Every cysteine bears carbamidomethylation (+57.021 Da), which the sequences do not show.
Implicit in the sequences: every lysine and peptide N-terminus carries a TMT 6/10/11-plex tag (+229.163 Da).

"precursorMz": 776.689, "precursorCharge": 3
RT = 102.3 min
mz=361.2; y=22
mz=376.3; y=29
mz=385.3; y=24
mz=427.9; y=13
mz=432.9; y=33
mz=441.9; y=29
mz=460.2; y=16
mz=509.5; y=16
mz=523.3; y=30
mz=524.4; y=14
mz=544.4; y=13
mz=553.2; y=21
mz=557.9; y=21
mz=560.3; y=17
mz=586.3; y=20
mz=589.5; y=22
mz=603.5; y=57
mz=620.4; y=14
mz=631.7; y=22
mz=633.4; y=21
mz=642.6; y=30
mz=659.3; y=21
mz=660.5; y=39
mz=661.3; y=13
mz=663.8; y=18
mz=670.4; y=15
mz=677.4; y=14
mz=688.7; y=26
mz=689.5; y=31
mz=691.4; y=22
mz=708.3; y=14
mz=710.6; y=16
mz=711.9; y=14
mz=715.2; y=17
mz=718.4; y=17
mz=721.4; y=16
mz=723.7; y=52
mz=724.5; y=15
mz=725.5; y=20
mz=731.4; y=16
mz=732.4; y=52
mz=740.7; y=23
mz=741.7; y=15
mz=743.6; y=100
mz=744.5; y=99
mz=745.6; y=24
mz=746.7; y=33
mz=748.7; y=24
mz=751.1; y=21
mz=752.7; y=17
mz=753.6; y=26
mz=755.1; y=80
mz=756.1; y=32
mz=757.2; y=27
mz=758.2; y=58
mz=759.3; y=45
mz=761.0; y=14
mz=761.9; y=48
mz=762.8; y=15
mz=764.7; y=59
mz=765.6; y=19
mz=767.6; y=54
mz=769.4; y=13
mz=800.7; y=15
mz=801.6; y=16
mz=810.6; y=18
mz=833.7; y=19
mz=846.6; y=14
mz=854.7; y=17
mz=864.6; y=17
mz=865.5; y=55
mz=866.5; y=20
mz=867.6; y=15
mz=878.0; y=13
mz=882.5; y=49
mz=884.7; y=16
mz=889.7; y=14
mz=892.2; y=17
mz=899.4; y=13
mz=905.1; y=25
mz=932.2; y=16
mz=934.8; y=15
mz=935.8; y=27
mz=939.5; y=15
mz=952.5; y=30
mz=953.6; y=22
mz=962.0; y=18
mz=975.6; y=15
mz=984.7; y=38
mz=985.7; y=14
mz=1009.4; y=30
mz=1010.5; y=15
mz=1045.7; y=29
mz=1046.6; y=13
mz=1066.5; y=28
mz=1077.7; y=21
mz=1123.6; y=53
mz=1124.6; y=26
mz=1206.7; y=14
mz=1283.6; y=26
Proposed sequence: WHESIYCGGGSSSACVWR (99%)
Mods: only the fixed ones
Calculated mass: 2327.0415 Da
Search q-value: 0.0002
Protein's organism: Homo sapiens
Observed mass: 2327.045 Da
Fragment assignments: 361.2 (y2) | 385.3 (b4^2+) | 441.9 (b5^2+) | 460.2 (y3) | 523.3 (b6^2+) | 553.2 (b2 or y11-H2O^2+) | 603.5 (b7^2+) | 620.4 (y4) | 642.6 (y12^2+) | 660.5 (b9^2+) | 691.4 (y5) | 723.7 (y13^2+ or b11-H2O^2+) | 732.4 (b11^2+) | 769.4 (b4) | 865.5 (y7) | 866.5 (y7 isotope) | 882.5 (b5) | 952.5 (y8) | 953.6 (y8 isotope) | 984.7 (b16^2+) | 1009.4 (y9) | 1010.5 (y9 isotope) | 1066.5 (y10) | 1077.7 (b17^2+) | 1123.6 (y11) | 1124.6 (y11 isotope) | 1283.6 (y12)

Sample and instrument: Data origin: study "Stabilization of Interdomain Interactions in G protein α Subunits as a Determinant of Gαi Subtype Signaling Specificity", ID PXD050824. Sampled organism(s): Homo sapiens. The proteins were cleaved with trypsin. Mass spectrometer: Orbitrap Fusion. Fragmentation method: CID. Fragment m/z values are accurate only to about 0.5.